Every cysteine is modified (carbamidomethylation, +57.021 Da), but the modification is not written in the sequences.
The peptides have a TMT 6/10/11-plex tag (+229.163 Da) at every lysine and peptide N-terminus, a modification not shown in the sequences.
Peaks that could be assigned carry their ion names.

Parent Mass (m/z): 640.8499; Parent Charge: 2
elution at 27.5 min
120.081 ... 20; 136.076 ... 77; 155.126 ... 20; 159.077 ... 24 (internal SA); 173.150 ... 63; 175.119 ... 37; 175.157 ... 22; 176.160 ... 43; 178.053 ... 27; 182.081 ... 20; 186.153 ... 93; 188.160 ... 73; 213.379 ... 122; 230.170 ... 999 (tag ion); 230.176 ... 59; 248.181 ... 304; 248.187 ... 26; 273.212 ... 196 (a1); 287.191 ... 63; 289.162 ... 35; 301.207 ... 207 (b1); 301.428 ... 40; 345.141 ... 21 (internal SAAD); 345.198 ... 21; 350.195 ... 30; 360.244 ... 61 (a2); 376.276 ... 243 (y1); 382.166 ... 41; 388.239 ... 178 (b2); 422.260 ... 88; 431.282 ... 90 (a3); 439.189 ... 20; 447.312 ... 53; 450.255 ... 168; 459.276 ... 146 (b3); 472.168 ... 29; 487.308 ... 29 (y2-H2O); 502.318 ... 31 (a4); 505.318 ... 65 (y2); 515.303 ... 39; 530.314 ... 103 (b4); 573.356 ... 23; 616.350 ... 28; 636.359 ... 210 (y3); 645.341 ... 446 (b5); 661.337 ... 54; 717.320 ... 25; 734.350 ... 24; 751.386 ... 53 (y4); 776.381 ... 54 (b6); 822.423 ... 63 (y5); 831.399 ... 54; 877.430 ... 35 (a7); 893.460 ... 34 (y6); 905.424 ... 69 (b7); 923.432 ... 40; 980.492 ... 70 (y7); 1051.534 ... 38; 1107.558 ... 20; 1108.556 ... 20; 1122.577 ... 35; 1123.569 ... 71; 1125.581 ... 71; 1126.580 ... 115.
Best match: ASAADMEK
Probability correct: 99%
PTMs: only the fixed ones; Error: +0.4 ppm; Share of listed intensity explained: 60%; Bond coverage: 7 of 7; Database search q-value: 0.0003; Source protein: Brain-enriched guanylate kinase-associated (Begain, A0A1B0GT88); Taxon: Mus musculus

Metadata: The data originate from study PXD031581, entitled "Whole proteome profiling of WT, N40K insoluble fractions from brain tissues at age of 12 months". The biological source of the sample is Mus musculus. Sample conditions: run type: fraction series; material: hippocampus; time: 12 months of age; extract: RIPA-insoluble fraction (8 M urea, 2% SDS); tmt mix: wild type and N40K transgenic; fraction: 32. Protein cleavage by trypsin. For these measurements the instrument was Q Exactive HF and fragmentation was done by HCD.